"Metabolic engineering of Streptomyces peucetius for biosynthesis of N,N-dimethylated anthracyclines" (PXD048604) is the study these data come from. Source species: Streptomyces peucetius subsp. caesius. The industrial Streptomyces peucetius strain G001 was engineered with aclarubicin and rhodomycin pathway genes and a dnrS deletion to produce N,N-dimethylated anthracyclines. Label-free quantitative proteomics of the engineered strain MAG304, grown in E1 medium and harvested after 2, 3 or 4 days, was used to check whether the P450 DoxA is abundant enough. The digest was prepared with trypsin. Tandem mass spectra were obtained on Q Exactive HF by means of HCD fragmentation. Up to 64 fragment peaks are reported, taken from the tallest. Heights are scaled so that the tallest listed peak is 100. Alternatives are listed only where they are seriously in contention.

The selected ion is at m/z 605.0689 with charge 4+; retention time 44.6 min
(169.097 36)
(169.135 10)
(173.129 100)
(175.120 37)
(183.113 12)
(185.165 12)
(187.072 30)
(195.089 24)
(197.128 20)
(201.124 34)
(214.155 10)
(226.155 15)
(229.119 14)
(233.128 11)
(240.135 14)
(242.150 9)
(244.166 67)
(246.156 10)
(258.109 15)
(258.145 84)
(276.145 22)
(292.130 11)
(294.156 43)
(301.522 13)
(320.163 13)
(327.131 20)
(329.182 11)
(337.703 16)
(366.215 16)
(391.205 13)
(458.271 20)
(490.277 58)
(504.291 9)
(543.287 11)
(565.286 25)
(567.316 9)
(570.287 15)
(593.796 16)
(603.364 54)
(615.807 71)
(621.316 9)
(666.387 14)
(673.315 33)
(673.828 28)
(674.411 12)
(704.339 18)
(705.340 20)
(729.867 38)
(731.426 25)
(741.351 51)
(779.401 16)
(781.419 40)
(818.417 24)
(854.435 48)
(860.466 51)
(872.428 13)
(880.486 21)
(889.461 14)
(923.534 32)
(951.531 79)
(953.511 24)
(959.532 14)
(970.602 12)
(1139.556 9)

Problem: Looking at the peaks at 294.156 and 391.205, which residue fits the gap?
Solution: The gap is 97.049, which matches proline (P), residue mass 97.053.

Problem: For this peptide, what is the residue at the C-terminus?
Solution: R (arginine).

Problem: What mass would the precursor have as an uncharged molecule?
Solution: A neutral mass of 2416.246 Da follows from (m/z − 1.00728) × 4.

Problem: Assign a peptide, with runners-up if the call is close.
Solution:
#1 HGVPVLAGEVIDTPEAAREATER (99%)

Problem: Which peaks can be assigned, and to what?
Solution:
m/z 175.120: y1
m/z 565.286: y10²⁺
m/z 615.807: y11²⁺
m/z 673.315: y12²⁺
m/z 729.867: y13²⁺
m/z 779.401: y14²⁺
m/z 872.428: y16²⁺
m/z 195.089: b2
m/z 294.156: b3
m/z 391.205: b4
m/z 490.277: b5
m/z 603.364: b6
m/z 337.703: b7²⁺
m/z 731.426: b8
m/z 366.215: b8²⁺
m/z 860.466: b9
m/z 959.532: b10
m/z 276.145: b3-H2O
m/z 242.150: internal LAG
m/z 258.109: internal AGE
m/z 567.316: internal PVLAGE

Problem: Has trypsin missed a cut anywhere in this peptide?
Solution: The sequence shows 1: after R18.

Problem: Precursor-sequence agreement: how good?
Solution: The calculated m/z is 605.0659, so the error is +4.9 ppm.